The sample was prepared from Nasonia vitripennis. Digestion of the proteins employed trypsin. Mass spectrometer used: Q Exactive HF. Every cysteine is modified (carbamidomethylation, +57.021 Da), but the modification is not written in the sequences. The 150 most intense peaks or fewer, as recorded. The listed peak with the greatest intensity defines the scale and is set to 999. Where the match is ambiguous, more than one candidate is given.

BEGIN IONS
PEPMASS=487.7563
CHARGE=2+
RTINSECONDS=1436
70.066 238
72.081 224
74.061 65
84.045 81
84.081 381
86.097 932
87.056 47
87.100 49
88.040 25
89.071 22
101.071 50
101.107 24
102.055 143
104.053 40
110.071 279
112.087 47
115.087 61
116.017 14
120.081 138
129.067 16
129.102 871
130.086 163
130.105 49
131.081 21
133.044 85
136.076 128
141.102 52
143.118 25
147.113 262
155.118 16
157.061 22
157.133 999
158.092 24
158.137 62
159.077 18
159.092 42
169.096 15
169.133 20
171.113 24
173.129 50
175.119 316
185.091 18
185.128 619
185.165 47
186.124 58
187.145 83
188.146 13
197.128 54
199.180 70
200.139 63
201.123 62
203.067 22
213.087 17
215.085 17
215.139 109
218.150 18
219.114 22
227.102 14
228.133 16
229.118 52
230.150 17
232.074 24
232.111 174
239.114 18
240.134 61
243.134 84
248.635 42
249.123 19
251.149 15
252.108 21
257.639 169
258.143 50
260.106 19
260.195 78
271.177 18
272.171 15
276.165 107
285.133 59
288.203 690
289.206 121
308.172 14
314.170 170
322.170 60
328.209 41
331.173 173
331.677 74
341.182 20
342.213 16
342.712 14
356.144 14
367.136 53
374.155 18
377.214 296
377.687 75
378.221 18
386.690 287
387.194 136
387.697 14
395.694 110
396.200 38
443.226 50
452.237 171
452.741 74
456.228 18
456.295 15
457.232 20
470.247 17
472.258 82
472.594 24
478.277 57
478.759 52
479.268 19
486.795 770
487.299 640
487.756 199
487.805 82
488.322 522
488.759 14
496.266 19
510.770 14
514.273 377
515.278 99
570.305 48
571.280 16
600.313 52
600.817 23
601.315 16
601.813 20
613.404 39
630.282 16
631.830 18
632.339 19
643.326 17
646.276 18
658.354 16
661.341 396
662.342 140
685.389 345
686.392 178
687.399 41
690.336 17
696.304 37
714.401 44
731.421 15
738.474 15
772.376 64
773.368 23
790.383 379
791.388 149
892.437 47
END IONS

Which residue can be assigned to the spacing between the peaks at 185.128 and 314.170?
Gap: 129.042 | Match: glutamate (E) | Residue mass: 129.043

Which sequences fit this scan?
ALEFHTTR - 99%

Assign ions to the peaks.
y1 175.119
y2 276.165
y3 377.214
y4 514.273
y4(2+) 257.639
y5 661.341
y5(2+) 331.173
y6 790.383
y6(2+) 395.694
y7(2+) 452.237
b2 185.128
b3 314.170
y1-NH3 158.092
y4-H2O 496.266
y4-H2O(2+) 248.635
y5-H2O 643.326
y5-H2O(2+) 322.170
y6-H2O 772.376
y6-H2O(2+) 386.690
b4-H2O 443.226
a2 157.133
p(2+) 487.756
int(LE-CO) 215.139
int(HT) 239.114
int(LE) 243.134
int(FH) 285.133
T immonium 74.061
E-H2O immonium 84.045
L/I immonium 86.097
E immonium 102.055
H immonium 110.071
R-NH3 immonium 112.087
F immonium 120.081
L/I immonium iso1 87.100
a2 iso1 158.137
y4(2+) iso1 258.143
y5(2+) iso1 331.677
y3 iso1 378.221
y6-H2O(2+) iso1 387.194
y6-H2O(2+) iso2 387.697
y7(2+) iso1 452.741
y4 iso1 515.278
y5 iso1 662.342
y6 iso1 791.388